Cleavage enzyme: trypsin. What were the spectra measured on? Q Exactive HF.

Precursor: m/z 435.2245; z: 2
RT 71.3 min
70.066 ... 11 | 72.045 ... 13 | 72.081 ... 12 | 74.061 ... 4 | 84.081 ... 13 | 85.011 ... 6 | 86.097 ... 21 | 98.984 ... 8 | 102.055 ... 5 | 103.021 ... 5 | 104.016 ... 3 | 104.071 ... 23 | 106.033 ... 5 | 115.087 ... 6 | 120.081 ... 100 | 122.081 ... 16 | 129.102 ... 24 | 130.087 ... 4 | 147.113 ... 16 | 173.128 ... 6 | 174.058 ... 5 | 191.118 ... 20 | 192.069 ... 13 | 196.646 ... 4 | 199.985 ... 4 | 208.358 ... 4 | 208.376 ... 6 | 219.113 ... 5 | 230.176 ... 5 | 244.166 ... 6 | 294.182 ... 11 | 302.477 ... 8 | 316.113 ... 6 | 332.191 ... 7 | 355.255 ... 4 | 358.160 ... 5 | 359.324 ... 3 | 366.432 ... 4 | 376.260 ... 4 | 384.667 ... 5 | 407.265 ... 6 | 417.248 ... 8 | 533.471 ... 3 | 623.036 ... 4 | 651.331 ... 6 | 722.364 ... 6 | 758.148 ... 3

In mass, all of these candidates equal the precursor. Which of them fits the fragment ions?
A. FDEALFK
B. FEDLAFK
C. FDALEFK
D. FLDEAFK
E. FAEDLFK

It is E, FAEDLFK.

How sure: fairly confident, 95%
Peak identities:
84.081  imm(K-NH3)
86.097  imm(L/I)
102.055  imm(E)
120.081  imm(F)
129.102  y(1)-H2O
130.087  y(1)-NH3
147.113  y(1)
191.118  a(2)
219.113  b(2)
294.182  y(2)
316.113  AED internal
358.160  EDL internal
407.265  y(3)
651.331  y(5)
722.364  y(6)